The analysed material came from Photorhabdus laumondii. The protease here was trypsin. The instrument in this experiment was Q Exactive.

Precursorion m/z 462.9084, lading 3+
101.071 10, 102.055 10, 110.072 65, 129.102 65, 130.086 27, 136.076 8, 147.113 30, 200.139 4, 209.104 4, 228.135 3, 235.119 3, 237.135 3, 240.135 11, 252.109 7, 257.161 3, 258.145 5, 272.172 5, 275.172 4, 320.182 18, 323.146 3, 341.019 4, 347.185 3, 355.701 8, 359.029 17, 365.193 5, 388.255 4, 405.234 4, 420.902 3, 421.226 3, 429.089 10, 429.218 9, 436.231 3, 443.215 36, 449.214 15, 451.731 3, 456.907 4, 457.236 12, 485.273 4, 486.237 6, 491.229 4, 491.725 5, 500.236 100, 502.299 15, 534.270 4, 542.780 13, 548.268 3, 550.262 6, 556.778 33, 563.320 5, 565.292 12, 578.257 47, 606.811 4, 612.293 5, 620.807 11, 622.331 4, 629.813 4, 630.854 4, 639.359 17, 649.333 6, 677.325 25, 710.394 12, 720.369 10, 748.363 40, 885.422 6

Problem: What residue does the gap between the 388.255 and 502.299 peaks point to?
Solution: For a gap of 114.044, the match is asparagine (N), with residue mass 114.043.

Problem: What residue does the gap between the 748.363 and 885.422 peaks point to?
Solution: The two peaks differ by 137.059; this matches histidine (H), residue mass 137.059.

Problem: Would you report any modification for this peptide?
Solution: None.

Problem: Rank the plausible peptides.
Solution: {"RYEEVAHNLQK": "99%"}

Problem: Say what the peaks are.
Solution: immonium Q (101.071), immonium E (102.055), immonium H (110.072), y1-H2O (129.102), y1-NH3 (130.086), immonium Y (136.076), y1 (147.113), NL-CO internal (200.139), AH internal (209.104), NL internal (228.135), HN internal (252.109), y2-H2O (257.161), y2-NH3 (258.145), y2 (275.172), AHN internal (323.146), y6-NH3++ (347.185), y6++ (355.701), HNL internal (365.193), y3 (388.255), y7++ (405.234), AHNL internal (436.231), b7++ (443.215), b3 (449.214), p-H2O+++ (456.907), p-NH3+++ (457.236), y4-NH3 (485.273), b8-H2O++ (491.229), b8-NH3++ (491.725), b8++ (500.236), y4 (502.299), b9-NH3++ (548.268), a4 (550.262), b9++ (556.778), b4 (578.257), b10-NH3++ (612.293), b10++ (620.807), y5-NH3 (622.331), y5 (639.359), a5 (649.333), b5 (677.325), y6 (710.394), a6 (720.369), b6 (748.363), b7 (885.422)

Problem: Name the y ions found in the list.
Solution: y1, y2, y3, y4, y5, y6 and y7.